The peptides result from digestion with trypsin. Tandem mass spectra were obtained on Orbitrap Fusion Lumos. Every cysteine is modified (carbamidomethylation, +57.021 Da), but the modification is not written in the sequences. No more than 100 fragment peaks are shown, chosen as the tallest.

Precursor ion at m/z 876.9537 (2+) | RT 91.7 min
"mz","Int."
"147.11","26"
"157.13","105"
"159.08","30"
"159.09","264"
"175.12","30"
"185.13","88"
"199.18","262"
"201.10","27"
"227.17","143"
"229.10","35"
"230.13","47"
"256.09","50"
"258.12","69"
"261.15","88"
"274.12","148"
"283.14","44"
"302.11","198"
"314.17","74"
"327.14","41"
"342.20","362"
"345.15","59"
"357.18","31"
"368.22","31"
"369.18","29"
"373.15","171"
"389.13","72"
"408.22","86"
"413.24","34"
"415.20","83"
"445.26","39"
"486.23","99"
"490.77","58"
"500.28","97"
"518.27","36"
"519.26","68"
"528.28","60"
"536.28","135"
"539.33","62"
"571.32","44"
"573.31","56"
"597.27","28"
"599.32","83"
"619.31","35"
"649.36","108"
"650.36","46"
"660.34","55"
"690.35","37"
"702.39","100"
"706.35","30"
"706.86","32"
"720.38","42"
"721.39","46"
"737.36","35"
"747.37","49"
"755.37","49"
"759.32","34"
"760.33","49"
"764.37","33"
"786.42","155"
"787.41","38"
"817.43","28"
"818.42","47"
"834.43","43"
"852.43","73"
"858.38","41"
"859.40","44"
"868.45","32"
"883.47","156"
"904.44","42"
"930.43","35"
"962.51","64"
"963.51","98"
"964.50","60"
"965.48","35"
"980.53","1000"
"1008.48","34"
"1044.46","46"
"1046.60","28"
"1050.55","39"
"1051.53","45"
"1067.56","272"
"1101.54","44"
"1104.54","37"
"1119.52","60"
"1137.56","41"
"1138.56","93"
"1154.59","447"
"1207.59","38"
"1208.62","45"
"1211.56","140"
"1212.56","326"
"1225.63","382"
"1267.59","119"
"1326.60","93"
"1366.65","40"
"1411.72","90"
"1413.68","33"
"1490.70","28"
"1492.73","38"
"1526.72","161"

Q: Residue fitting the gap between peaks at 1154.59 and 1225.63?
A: Gap: 71.04 | Match: alanine (A) | Residue mass: 71.04

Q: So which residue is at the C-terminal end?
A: Lysine (K)

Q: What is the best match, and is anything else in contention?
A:
#1 LLDWASSPPHLQFNK (0.99)

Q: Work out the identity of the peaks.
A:
y1	147.11
int. AS	159.08
Imm-W	159.09
a2	199.18
b2	227.17
int. WA-CO	230.13
int. WA	258.12
y2	261.15
int. DW-CO	274.12
int. DW	302.11
int. WAS-H2O	327.14
b3	342.20
int. WAS	345.15
int. SSPP	369.18
int. DWA	373.15
y3	408.22
int. LDW	415.20
int. PPHL	445.26
int. LDWA	486.23
y8²⁺	490.77
a4	500.28
y4-H2O	518.27
y4-NH3	519.26
b4	528.28
y4	536.28
a5	571.32
int. PPHLQ	573.31
b5	599.32
y5	649.36
y12²⁺	706.35
y12²⁺ 13C	706.86
int. PPHLQF	720.38
b7-H2O	755.37
y6	786.42
y7	883.47
y8-NH3	963.51
y8	980.53
y9	1067.56
b10	1104.54
y10-NH3	1137.56
y10	1154.59
y11	1225.63
y12	1411.72
y13	1526.72